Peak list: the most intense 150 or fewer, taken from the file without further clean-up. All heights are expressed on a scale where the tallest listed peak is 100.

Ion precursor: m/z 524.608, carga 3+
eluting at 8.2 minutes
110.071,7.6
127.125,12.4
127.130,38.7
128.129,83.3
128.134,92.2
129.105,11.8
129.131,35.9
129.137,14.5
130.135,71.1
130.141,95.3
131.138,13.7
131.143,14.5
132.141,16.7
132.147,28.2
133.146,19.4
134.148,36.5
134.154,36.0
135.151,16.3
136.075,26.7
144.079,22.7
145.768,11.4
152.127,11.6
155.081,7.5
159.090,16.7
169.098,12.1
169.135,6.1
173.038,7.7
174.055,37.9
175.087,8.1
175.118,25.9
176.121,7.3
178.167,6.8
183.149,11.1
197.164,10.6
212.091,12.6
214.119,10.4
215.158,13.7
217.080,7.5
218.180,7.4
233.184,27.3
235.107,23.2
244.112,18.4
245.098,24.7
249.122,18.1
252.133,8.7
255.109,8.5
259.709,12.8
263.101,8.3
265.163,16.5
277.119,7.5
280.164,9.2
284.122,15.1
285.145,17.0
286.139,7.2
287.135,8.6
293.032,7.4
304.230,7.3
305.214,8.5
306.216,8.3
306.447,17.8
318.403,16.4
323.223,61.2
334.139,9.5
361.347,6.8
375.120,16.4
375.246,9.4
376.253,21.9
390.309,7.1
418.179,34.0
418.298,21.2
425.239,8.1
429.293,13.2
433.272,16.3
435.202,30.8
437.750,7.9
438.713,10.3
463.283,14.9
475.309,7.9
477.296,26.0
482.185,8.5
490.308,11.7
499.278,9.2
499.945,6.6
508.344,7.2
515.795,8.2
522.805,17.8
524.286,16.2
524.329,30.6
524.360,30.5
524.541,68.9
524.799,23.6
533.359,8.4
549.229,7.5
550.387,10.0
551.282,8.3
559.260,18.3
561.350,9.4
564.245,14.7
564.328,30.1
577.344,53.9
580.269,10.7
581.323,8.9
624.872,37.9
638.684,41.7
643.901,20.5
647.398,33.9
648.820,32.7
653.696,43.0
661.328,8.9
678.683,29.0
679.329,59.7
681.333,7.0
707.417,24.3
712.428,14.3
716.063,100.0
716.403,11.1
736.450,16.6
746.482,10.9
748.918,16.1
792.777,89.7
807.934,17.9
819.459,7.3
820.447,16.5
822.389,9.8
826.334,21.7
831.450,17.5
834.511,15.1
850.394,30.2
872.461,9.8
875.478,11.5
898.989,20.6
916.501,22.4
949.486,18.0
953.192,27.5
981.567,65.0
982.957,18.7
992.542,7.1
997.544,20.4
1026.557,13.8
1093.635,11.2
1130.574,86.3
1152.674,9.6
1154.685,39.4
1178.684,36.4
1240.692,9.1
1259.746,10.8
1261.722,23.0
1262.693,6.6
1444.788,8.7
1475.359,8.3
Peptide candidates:
1. (tmtpro)-ATIGVDFEMER (90%)
PTMs: a TMTpro tag on the N-terminus
Formula: C62[13C]7H111N15[15N]2O22S
Theoretical neutral mass: 1570.7986 Da
Share of listed intensity explained: 27%
Bonds covered: 7 of 10
From protein: Ras-related protein Rab-34 (RAB34, Q9BZG1)
Location: 83-93
Taxon: Homo sapiens
Observed mass: 1570.802 Da
What each peak is:
175.118 → y1
435.202 → y3
564.245 → y4
826.334 → y6
376.253 → b1
477.296 → b2
647.398 → b4
746.482 → b5
287.135 → y2-NH3
418.179 → y3-NH3
305.214 → tag ion
127.125 → reporter ion
127.130 → reporter ion
128.129 → reporter ion
128.134 → reporter ion
129.131 → reporter ion
129.137 → reporter ion
130.135 → reporter ion
130.141 → reporter ion
131.138 → reporter ion
131.143 → reporter ion
132.141 → reporter ion
132.147 → reporter ion
133.146 → reporter ion
134.148 → reporter ion
134.154 → reporter ion
135.151 → reporter ion
176.121 → y1 iso1

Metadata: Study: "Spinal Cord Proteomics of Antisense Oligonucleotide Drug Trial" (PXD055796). organism=Homo sapiens. Conditions of this sample: run type: fraction series; material: spinal cord tissue; extract: high-pH reversed-phase peptide fraction; fraction: 62. Proteins were subjected to digestion with trypsin. MS2 spectra: HCD, acquired on Orbitrap Astral.